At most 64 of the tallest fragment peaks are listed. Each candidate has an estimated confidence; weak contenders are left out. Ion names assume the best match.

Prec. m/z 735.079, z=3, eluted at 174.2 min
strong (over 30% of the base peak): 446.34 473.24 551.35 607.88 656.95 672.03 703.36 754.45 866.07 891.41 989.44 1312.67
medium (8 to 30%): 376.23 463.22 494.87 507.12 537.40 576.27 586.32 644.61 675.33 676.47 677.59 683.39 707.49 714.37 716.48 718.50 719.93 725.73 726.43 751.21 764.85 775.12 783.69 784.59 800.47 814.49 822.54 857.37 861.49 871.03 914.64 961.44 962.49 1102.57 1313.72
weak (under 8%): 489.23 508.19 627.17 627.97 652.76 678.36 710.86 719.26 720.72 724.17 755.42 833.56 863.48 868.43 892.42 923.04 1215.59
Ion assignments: y3 +SNR at 376.23; y4 +S at 463.22; y5 +I at 576.27; y6 +V at 675.33; y7 +W at 861.49; y8 +Q at 989.44; y9 +L at 1102.57; y10 +L at 1215.59; y11 +P at 1312.67; y11++ at 656.95; y12++ +H at 725.73; y15++ +PLA at 866.07; b2 +[TMT6plex]-QD at 473.24; b4 +PL at 683.39; b5 +A at 754.45; b6 +H at 891.41; b6++ at 446.34; b7++ +P at 494.87; b8++ +L at 551.35; b9++ +L at 607.88; b10++ +Q at 672.03; b11++ +W at 764.85; b12++ +V at 814.49; b13++ +I at 871.03; y12-H2O++ at 716.48; a5 at 726.43; a6 at 863.48; b14++ or y16-H2O++ at 914.64; b5 isotope at 755.42; b6 isotope at 892.42; y11 isotope at 1313.72
Proposed peptides:
#1 [TMT6plex]-QDPLAHPLLQWVISSNR - near certain, 99%
Monoisotopic mass: 2202.2112 Da | Backbone bonds with an ion: 12 of 16 | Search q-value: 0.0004 | Species: Homo sapiens | Residues whose order the peaks leave open: Q1-D2, P3-L4, S15-R17

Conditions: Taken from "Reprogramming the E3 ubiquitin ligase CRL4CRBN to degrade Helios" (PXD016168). The sample derives from Homo sapiens. Conditions of this sample: run type: fraction series; strain: Jurkat; material: cells; health: T-cell acute lymphoblastic leukemia cell line; time: 4 hours; tmt channels: vehicle (DMSO) x3, ALV1 1 µM, ALV2 1 µM; fraction: 2. Peptides were generated by digestion with trypsin. The mass spectrometer used was Orbitrap Fusion Lumos, with CID as the fragmentation method. Fragment m/z values are accurate only to about 0.5.